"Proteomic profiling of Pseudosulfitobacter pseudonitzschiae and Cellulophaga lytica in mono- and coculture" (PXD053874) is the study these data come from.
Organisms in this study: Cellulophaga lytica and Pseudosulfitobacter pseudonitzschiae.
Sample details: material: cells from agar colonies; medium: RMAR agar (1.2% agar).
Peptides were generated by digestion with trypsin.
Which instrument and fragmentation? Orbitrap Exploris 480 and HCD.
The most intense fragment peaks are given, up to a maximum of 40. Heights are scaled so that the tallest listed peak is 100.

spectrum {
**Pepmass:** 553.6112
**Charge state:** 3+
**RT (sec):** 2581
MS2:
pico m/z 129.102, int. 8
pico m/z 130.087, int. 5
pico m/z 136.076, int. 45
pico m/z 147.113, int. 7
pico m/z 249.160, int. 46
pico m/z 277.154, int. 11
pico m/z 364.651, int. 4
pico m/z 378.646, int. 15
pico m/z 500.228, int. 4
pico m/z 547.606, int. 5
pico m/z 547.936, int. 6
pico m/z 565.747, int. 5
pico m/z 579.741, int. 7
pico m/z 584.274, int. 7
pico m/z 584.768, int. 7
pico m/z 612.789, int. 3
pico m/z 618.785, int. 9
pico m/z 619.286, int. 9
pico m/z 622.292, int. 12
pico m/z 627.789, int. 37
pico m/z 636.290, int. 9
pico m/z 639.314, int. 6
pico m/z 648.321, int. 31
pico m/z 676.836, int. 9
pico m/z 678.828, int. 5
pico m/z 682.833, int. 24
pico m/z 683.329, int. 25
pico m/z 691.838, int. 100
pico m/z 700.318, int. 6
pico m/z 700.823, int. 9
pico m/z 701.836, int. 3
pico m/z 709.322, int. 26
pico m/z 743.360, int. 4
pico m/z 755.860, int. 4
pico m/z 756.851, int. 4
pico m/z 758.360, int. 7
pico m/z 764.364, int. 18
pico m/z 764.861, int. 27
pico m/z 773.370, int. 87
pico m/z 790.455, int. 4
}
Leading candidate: LYSPQELSAMILQK with a calcium ion in place of two protons (+37.947 Da); the site is not settled (prob. 0.40)
Measured neutral mass: 1657.812 Da
Fragment ions: 129.10 y_1-H2O | 130.09 y_1-NH3 | 136.08 Y immonium | 147.11 y_1 | 249.16 a_2 | 277.15 b_2 | 547.61 precursor-H2O+++ | 547.94 precursor-NH3+++ | 639.31 y_11-H2O++ | 648.32 y_11++ | 682.83 y_12-H2O++ | 683.33 y_12-NH3++ | 691.84 y_12++ | 764.36 y_13-H2O++ | 764.86 y_13-NH3++ | 773.37 y_13++ | 790.46 y_7